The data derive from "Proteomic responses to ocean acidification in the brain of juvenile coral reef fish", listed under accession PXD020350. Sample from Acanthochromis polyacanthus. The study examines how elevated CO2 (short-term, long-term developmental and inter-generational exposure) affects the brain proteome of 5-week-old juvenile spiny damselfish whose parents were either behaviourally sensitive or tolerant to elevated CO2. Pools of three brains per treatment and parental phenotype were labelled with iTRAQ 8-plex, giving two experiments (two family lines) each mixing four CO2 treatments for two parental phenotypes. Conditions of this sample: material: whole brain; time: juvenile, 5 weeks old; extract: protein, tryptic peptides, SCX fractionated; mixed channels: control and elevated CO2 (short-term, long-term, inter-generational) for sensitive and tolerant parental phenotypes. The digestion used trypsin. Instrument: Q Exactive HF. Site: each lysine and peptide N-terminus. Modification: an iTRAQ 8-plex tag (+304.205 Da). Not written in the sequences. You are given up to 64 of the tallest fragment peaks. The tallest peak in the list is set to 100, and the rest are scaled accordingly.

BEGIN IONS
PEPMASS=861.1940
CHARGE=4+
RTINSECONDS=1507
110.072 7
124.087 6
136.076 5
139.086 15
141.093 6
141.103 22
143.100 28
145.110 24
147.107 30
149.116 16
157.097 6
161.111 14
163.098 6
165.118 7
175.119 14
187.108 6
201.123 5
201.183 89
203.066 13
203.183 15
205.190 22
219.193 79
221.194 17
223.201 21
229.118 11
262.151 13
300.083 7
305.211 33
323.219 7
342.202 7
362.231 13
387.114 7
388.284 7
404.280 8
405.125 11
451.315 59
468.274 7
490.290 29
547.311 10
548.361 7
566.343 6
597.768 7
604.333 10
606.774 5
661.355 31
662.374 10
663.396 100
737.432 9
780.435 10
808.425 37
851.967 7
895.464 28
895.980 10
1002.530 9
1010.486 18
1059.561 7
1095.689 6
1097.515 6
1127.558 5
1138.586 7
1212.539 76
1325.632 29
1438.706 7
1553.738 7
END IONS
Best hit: GQGGGFSDSDLIDVSNDNTYKPDK
ID confidence: secure
Modified residues: only the fixed ones | Elemental formula: C127[13C]21H233N38[15N]3O52 | Theoretical neutral mass: 3440.7464 Da | Intensity explained: 52% | Source protein: CD99 antigen-like protein 2 (A0A3Q1GE61) | Species: Acanthochromis polyacanthus
Identified fragments: 451.315 -> y1; 566.343 -> y2; 663.396 -> y3; 1095.689 -> y4; 548.361 -> y4^2; 737.432 -> y7^2; 851.967 -> y9^2; 1002.530 -> y12^2; 362.231 -> b1; 490.290 -> b2; 547.311 -> b3; 604.333 -> b4; 661.355 -> b5; 808.425 -> b6; 895.464 -> b7; 1010.486 -> b8; 1097.515 -> b9; 1212.539 -> b10; 1325.632 -> b11; 1438.706 -> b12; 1553.738 -> b13; 187.108 -> int(VS); 201.123 -> int(DL-CO); 203.066 -> int(SD); 229.118 -> int(DL); 342.202 -> int(DLI); 405.125 -> int(SDSD); 136.076 -> imm(Y); 305.211 -> cleaved tag